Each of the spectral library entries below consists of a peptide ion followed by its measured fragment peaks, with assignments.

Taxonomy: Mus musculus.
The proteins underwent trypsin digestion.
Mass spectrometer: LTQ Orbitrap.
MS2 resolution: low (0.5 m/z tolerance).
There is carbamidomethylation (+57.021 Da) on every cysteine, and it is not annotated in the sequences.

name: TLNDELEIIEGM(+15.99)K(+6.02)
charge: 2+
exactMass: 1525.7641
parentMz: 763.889
Peak m/z	Relative intensity	Ion
280.30	23
357.27	20	y3
485.27	44
486.32	28	y4
522.45	24
542.24	24	y9^2+
599.36	69	y5
651.30	42
656.78	60	y11^2+
670.91	27
710.39	17
711.48	21
712.50	62	y6
728.44	25
745.63	66
746.58	45
754.64	69	p-H2O^2+
797.46	28	b7-H2O
798.42	92	b7-NH3
799.57	34	b7-NH3 13C
841.61	71	y7
869.50	24
874.38	17
911.06	21
954.56	33	y8
983.70	91
984.64	100
1006.45	30
1023.61	19	b9-H2O
1041.58	33	b9
1083.61	49	y9
1198.63	20	y10
1246.55	30
1283.75	49
1311.65	24
1312.80	31	y11
1328.36	18
1328.96	19
1345.64	40
1374.61	18	b12
Match probability: 0.99

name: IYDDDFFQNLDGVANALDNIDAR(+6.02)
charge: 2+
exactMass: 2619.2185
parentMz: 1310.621
Peak m/z	Relative intensity	Ion
594.25	17	y5
708.65	7
709.34	19	y6
822.37	23	y7
893.45	23	y8
1006.72	7
1007.48	42	y9
1008.47	8	y9 13C
1044.32	12	b8
1078.52	100	y10
1079.55	15	y10 13C
1177.77	8	y11
1234.61	56	y12
1235.56	12	y12 13C
1254.42	11	b10-NH3
1267.57	11
1271.30	15
1284.43	8
1292.34	9
1293.32	35
1349.74	33	y13
1350.72	9	y13 13C
1386.35	26
1462.72	15	y14
1507.48	8
1524.75	12	b13-H2O
1525.62	11
1542.45	25
1543.47	10
1576.75	29	y15
1577.67	11	y15 13C
1613.51	20
1687.91	9
1704.89	9	y16
1727.62	10	b15
1798.77	12	b16
1851.95	13	y17
1894.87	8	b17-NH3
1911.73	12	b17
1999.06	7	y18
Match probability: 0.99

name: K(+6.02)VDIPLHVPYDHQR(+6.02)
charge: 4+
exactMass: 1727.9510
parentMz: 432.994
Peak m/z	Relative intensity	Ion
223.66	10	y3^2+
237.27	7
353.37	28	y8^3+
360.30	19
377.88	8
384.15	11
396.42	43	b7-H2O^2+
397.36	13
402.10	19
403.08	29
405.17	10	b7^2+
405.85	7
408.14	32
409.02	32
409.87	26
410.74	12
411.45	40	y6^2+
414.14	73
414.96	39
417.38	14
418.18	17
419.63	9
420.74	41
421.49	14
423.46	100	y10^3+
424.42	72
446.20	11	y3
454.97	10	b8^2+
460.92	84	y7^2+
462.10	8
499.39	9	y12^3+
529.22	17	y8^2+
532.27	22
540.92	19
559.32	9	b5
591.15	8
592.07	9
634.14	36
634.97	8
821.45	12	y6
Match probability: 0.99